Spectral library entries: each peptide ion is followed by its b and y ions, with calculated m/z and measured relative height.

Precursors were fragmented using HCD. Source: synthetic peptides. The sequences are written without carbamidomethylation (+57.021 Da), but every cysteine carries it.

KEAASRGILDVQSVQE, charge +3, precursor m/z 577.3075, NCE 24
[
1041.569:20 [b10]
926.542:20 [b9]
813.458:20 [b8]
791.931:619 [b15 2+]
727.902:999 [b14 2+]
689.346:10 [y6]
678.367:819 [b13 2+]
634.852:549 [b12 2+]
570.822:220 [b11 2+]
521.288:100 [b10 2+]
463.775:30 [b9 2+]
462.219:40 [y4]
375.187:40 [y3]
276.119:659 [y2]
148.060:529 [y1]
]

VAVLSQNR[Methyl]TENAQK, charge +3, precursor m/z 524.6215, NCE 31
[
1189.592:30 [y10]
974.501:20 [y8]
736.894:639 [y13 2+]
701.376:999 [y12 2+]
690.342:20 [y6]
651.842:909 [y11 2+]
595.300:689 [y10 2+]
551.784:60 [y9 2+]
487.754:20 [y8 2+]
460.251:40 [y4]
346.208:40 [y3]
275.171:40 [y2]
270.181:110 [b3]
171.113:410 [b2]
147.113:90 [y1]
]

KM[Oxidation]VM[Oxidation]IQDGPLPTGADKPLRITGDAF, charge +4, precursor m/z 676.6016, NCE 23
[
1145.569:20 [b10]
1035.037:20 [y20 2+]
989.541:10 [y9]
971.007:310 [y19 2+]
962.997:20 [b18 2+]
935.432:100 [b8]
913.494:200 [y18 2+]
884.983:290 [y17 2+]
878.411:40 [b7]
846.773:40 [b24 3+]
836.457:60 [y16 2+]
779.915:999 [y15 2+]
777.067:20 [y22 3+]
763.384:30 [b6]
731.388:60 [y14 2+]
690.360:20 [y20 3+]
680.865:40 [y13 2+]
672.339:80 [b12 2+]
652.354:20 [y12 2+]
635.326:140 [b5]
609.332:50 [y18 3+]
590.325:120 [y17 3+]
573.288:40 [b10 2+]
522.241:130 [b4]
520.279:180 [y15 3+]
516.746:70 [b9 2+]
468.220:90 [b8 2+]
439.709:40 [b7 2+]
382.196:80 [b6 2+]
375.206:30 [b3]
318.166:20 [b5 2+]
276.138:10 [b2]
261.624:40 [b4 2+]
237.123:10 [y2]
166.086:110 [y1]
]

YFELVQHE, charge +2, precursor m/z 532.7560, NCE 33
[
901.441:288 [y7]
754.373:728 [y6]
625.330:440 [y5]
553.266:17 [b4]
512.246:356 [y4]
440.182:203 [b3]
413.178:254 [y3]
311.139:406 [b2]
285.119:999 [y2]
]

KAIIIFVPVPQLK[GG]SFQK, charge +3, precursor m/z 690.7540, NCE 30
[
1285.726:80 [y10]
1188.674:20 [y9]
1089.605:589 [y8]
992.552:60 [y7]
981.650:190 [b9]
882.581:40 [b8]
864.494:150 [y6]
785.528:759 [b7]
751.410:110 [y5]
692.901:20 [y11 2+]
686.460:290 [b6]
643.367:60 [y10 2+]
545.306:999 [y8 2+]
539.392:120 [b5]
509.272:80 [y4]
441.794:60 [b8 2+]
432.751:10 [y6 2+]
426.307:50 [b4]
422.240:20 [y3]
393.268:70 [b7 2+]
343.734:30 [b6 2+]
313.223:30 [b3]
275.171:20 [y2]
200.139:10 [b2]
147.113:50 [y1]
]

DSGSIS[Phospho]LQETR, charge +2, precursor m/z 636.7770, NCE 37
[
646.352:929 [y5]
533.268:999 [y4]
405.209:490 [y3]
347.120:250 [b4]
276.167:749 [y2]
260.088:140 [b3]
203.066:470 [b2]
175.119:549 [y1]
]

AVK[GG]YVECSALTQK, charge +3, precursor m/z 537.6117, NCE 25
[
1198.577:20 [y10]
1122.525:40 [b9]
1051.488:10 [b8]
1035.514:90 [y9]
964.456:30 [b7]
936.445:220 [y8]
807.403:509 [y7]
804.425:180 [b6]
770.395:50 [y12 2+]
720.861:999 [y11 2+]
675.382:220 [b5]
647.372:639 [y6]
599.792:50 [y10 2+]
576.314:120 [b4]
561.766:10 [b9 2+]
560.340:320 [y5]
526.247:20 [b8 2+]
489.303:290 [y4]
482.731:30 [b7 2+]
468.726:70 [y8 2+]
413.251:100 [b3]
404.205:200 [y7 2+]
402.716:70 [b6 2+]
376.219:240 [y3]
338.195:40 [b5 2+]
324.190:190 [y6 2+]
275.171:60 [y2]
171.113:240 [b2]
147.113:60 [y1]
]

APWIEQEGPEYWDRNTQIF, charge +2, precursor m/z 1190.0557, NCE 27
[
1911.851:280 [y15]
1782.808:150 [y14]
1654.750:210 [y13]
1525.707:769 [y12]
1468.686:430 [y11]
1300.584:130 [b11]
1242.590:250 [y9]
1154.537:210 [y18 2+]
1137.521:100 [b10]
1107.516:999 [b18 2+]
1106.011:100 [y17 2+]
1079.527:270 [y8]
1050.974:829 [b17 2+]
986.945:150 [b16 2+]
936.421:100 [b15 2+]
911.426:320 [b8]
893.448:210 [y7]
854.404:709 [b7]
778.421:310 [y6]
725.362:350 [b6]
597.303:500 [b5]
468.261:440 [b4]
355.176:709 [b3]
279.170:90 [y2]
169.097:170 [b2]
]

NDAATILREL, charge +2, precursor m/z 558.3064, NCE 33
[
1001.563:80 [y9]
984.511:30 [b9]
886.536:609 [y8]
855.468:20 [b8]
815.499:849 [y7]
744.461:999 [y6]
643.414:430 [y5]
530.330:500 [y4]
473.199:30 [b5]
417.246:190 [y3]
372.151:80 [b4]
301.114:649 [b3]
230.077:849 [b2]
132.102:50 [y1]
]

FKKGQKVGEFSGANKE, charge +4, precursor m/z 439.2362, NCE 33
[
1002.573:20 [b9]
816.509:30 [b7]
752.357:10 [y7]
717.441:50 [b6]
682.870:10 [b13 2+]
647.351:70 [b12 2+]
618.840:30 [b11 2+]
605.289:400 [y6]
589.346:60 [b5]
575.324:160 [b10 2+]
536.295:70 [b15 3+]
518.257:999 [y5]
501.790:400 [b9 2+]
461.235:310 [y4]
441.204:60 [y8 2+]
437.269:70 [b8 2+]
431.903:30 [b12 3+]
412.896:100 [b11 3+]
408.758:80 [b7 2+]
390.198:529 [y3]
383.885:90 [b10 3+]
376.682:20 [y7 2+]
359.224:50 [b6 2+]
334.863:40 [b9 3+]
303.148:90 [y6 2+]
276.155:350 [y2]
259.632:70 [y5 2+]
231.147:80 [b4 2+]
231.121:80 [y4 2+]
148.060:180 [y1]
]

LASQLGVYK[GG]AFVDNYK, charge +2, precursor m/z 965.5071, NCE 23
[
1530.795:230 [y12]
1506.795:140 [b13]
1417.711:999 [y11]
1391.768:190 [b12]
1360.690:190 [y10]
1292.700:190 [b11]
1261.621:869 [y9]
1145.631:270 [b10]
1098.558:310 [y8]
1074.594:450 [b9]
873.446:859 [y14 2+]
856.420:500 [y7]
832.456:180 [b8]
829.930:190 [y13 2+]
785.383:340 [y6]
669.393:350 [b7]
638.314:270 [y5]
539.246:370 [y4]
513.303:410 [b5]
424.219:300 [y3]
400.219:330 [b4]
310.176:140 [y2]
]